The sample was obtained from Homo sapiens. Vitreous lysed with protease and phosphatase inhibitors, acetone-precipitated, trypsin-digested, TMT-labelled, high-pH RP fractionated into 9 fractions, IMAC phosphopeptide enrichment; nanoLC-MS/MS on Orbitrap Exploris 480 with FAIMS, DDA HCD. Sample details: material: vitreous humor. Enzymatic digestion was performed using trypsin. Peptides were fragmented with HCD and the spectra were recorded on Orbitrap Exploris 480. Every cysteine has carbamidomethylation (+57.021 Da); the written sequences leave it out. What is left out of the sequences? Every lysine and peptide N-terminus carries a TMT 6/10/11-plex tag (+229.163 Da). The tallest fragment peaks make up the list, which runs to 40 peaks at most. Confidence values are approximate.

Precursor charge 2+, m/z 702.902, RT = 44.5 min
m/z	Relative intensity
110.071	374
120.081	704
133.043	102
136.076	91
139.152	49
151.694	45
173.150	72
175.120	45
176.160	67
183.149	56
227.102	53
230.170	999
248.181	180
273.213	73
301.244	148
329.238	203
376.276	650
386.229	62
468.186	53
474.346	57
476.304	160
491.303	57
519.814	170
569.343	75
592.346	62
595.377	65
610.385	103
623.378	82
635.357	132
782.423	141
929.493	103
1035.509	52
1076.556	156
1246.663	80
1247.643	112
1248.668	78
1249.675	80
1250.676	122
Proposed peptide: VFFFSGDK (almost certain)
Elemental formula: C63[13C]8H103N11[15N]2O16
Calculated monoisotopic mass: 1403.7855 Da
Share of listed intensity explained: 61%
Cleavages seen: 6 of 7
Taxon: Homo sapiens
Precursor neutral mass: 1403.789 Da
Termini: one end was not made by the enzyme
Ions assigned: 376.276 y1 +K; 491.303 y2 +D; 635.357 y4 +SG; 782.423 y5 +F; 929.493 y6 +F; 1076.556 y7 +F; 329.238 b1 +V; 476.304 b2 +F; 623.378 b3 +F; 301.244 a1; 595.377 a3; 120.081 immonium F; 230.170 cleaved tag